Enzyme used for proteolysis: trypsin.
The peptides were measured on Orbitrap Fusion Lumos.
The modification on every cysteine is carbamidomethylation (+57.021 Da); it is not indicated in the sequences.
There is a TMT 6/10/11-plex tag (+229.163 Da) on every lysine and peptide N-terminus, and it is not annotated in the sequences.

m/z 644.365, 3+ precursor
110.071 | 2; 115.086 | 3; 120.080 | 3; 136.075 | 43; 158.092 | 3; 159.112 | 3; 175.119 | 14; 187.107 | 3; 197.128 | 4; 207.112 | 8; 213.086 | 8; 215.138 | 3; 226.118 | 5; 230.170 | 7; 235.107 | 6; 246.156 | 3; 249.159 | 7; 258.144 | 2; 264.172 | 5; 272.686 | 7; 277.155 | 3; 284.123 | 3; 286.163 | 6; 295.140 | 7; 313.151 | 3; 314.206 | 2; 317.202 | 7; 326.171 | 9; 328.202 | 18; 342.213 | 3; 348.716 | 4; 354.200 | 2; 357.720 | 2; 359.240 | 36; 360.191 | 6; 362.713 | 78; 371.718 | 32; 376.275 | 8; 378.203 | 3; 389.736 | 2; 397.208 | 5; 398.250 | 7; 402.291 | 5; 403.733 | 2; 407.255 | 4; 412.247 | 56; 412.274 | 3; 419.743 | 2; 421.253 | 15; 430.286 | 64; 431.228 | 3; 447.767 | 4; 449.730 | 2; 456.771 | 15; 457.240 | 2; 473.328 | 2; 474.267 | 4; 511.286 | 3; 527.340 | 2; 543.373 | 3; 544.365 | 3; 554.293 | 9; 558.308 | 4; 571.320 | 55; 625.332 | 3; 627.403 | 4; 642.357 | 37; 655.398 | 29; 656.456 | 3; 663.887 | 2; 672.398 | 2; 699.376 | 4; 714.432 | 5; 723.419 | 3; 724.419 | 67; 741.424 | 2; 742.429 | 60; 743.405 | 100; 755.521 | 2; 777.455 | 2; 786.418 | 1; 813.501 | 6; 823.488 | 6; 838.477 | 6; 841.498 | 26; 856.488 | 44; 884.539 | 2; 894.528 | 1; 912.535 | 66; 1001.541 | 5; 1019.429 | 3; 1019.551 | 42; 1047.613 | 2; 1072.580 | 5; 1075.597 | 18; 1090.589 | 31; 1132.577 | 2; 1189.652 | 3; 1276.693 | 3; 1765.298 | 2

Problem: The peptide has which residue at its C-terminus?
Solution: That is arginine (R).

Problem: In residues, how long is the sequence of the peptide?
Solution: It contains 16 residues.

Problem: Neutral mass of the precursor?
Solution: 1930.073 Da, the result of (m/z minus 1.00728) times 3.

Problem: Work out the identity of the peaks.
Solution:
y(1)	175.119
y(2)	246.156
y(3)	359.240
y(4)	474.267
y(5)	571.320
y(5)^2	286.163
y(6)	642.357
y(7)	743.405
y(8)	856.488
y(9)	1019.551
y(10)	1090.589
y(11)	1189.652
y(12)	1276.693
b(1)	317.202
b(2)	430.286
b(3)	527.340
b(4)	655.398
b(5)	742.429
b(6)	841.498
b(7)	912.535
b(8)	1075.597
y(1)-NH3	158.092
y(3)-NH3	342.213
y(4)-NH3	457.240
y(5)-NH3	554.293
y(5)-H2O^2	277.155
y(6)-NH3	625.332
y(8)-H2O	838.477
y(8)-H2O^2	419.743
y(9)-H2O	1001.541
y(10)-H2O	1072.580
b(2)-H2O	412.274
b(5)-H2O	724.419
b(6)-H2O	823.488
b(7)-H2O	894.528
a(2)	402.291
a(4)	627.403
a(5)	714.432
a(6)	813.501
a(7)	884.539
int SV-CO	159.112
int SV	187.107
int LT-H2O	197.128
int AY-CO	207.112
int PD	213.086
int LT	215.138
int PQ	226.118
int AY	235.107
int SVA	258.144
int APD	284.123
int PQS-H2O	295.140
int PQS	313.151
int PDL	326.171
int YLT-H2O	360.191
int YLT	378.203
int APDL	397.208
immonium Y	136.075
intact tag	230.170

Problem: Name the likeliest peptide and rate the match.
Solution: SLPQSVAYLTAPDLAR (almost certain)

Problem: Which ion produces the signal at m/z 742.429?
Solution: For m/z 742.429, the assignment is b(5): the first 5 residues (SLPQS), charge 1+.